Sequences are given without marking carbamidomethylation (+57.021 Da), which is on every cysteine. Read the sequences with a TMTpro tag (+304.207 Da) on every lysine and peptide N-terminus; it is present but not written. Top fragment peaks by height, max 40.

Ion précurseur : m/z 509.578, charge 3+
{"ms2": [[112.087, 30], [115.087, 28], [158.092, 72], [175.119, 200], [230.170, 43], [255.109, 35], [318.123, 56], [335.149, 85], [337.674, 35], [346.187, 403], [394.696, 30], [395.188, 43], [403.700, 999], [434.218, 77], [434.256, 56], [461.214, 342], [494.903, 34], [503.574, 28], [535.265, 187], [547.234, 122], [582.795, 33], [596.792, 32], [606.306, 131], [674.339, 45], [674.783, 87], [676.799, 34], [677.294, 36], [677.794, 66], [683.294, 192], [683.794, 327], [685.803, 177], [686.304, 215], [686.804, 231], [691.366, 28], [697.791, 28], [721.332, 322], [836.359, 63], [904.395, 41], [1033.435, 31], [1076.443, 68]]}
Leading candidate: EGDDDRTVCR (99%)
Modified residues: only the fixed ones | Monoisotopic mass: 1525.7116 Da | Cleavages seen: 8 of 9 | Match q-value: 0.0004 | Species: Homo sapiens | Observed mass: 1525.712 Da | Residues the ladder does not order: G2-D3
Interpreted peaks:
  403.700 y6^2
  346.187 y5^2
  461.214 y7^2
  721.332 b4
  175.119 y1
  535.265 y4
  606.306 b3
  547.234 y9^2
  335.149 y2
  434.218 y3
  158.092 y1-NH3
  1076.443 y9-NH3
  836.359 b5
  434.256 b1
  318.123 y2-NH3
  674.339 y5-NH3
  395.188 y6-NH3^2
  904.395 y7-NH3
  337.674 y5-NH3^2
  596.792 b8^2
  112.087 imm R-NH3
  394.696 y6-H2O^2
  691.366 y5
  503.574 precursor-H2O^3

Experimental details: The biological material was derived from Homo sapiens. Conditions of this sample: material: aortic valve leaflet; extract: guanidine HCl extract, glycopeptide enriched (HILIC-Z); multiplexed groups: control valve, noncalcified and calcified regions of diseased valve, pooled reference. Proteins were proteolysed with trypsin. The fragmentation method was HCD, and the measurements were made on Orbitrap Ascend.